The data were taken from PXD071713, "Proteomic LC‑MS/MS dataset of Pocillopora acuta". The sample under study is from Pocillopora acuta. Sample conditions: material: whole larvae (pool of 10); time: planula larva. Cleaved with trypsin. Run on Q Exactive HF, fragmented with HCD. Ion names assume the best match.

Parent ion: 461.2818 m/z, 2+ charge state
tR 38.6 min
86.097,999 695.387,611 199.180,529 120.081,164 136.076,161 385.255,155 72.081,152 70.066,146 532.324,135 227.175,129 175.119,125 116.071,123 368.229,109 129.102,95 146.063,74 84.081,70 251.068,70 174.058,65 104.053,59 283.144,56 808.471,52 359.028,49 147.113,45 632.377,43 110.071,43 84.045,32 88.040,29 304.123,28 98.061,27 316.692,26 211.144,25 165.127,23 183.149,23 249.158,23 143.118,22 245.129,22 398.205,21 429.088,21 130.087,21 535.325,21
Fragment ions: y1 +R = 175.119, y3 +PL = 385.255, y4 +F = 532.324, y5 +Y = 695.387, y6 +I = 808.471, b2 +LI = 227.175, y3-NH3 = 368.229, a2 = 199.180, internal PL-CO = 183.149, internal PL = 211.144, internal FP = 245.129, immonium P = 70.066, immonium L/I = 86.097, immonium F = 120.081, immonium Y = 136.076
Putative peptide: LIYFPLR
Confidence: 0.99
PTMs: none
Chemical formula: C47H72N10O9
Matched intensity: 73%
Cleavages seen: 5 of 6
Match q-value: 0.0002
Measured neutral mass: 920.549 Da
Order taken from the database: P5-L6